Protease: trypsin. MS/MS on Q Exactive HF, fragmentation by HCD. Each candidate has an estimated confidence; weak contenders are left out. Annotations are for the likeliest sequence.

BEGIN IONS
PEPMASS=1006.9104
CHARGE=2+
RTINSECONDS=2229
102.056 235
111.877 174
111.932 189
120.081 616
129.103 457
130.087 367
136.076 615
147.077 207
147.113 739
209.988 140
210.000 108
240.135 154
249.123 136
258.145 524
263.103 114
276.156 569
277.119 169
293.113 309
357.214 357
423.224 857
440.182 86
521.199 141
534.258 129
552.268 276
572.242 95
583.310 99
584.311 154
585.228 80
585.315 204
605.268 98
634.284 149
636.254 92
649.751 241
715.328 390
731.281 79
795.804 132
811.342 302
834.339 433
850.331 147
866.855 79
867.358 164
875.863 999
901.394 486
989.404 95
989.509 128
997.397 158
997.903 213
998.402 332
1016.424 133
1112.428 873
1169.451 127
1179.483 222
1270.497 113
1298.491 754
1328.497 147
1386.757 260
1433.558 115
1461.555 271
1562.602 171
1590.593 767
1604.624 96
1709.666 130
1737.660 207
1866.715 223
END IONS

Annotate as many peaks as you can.
147.113 is y1 +K, 276.156 is y2 +E, 423.224 is y3 +F, 552.268 is y4 +E, 715.328 is y5 +Y, 901.394 is y7 +GE, 1016.424 is y8 +D, 1179.483 is y9 +Y, 811.342 is y13^2, 875.863 is y14^2 +E, 263.103 is b2 +FD, 605.268 is b5 +EGR, 834.339 is b7 +ND, 997.397 is b8 +Y, 1112.428 is b9 +D, 1169.451 is b10 +G, 585.228 is b10^2, 1298.491 is b11 +E, 649.751 is b11^2, 1461.555 is b12 +Y, 731.281 is b12^2, 1590.593 is b13 +E, 795.804 is b13^2, 1737.660 is b14 +F, 1866.715 is b15 +E, 129.103 is y1-H2O, 130.087 is y1-NH3, 258.145 is y2-H2O, 534.258 is y4-H2O, 866.855 is y14-H2O^2, 867.358 is y14-NH3^2, 1270.497 is a11, 1433.558 is a12, 1562.602 is a13, 1709.666 is a14, 997.903 is precursor-H2O^2, 998.402 is precursor-NH3^2, 249.123 is internal-EF-CO, 277.119 is internal-EF, 293.113 is internal-EY, 440.182 is internal-YEF, 102.056 is Imm-E, 120.081 is Imm-F, 136.076 is Imm-Y

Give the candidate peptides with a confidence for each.
FDEGRNDYDGEYEFEK - very strong, 99%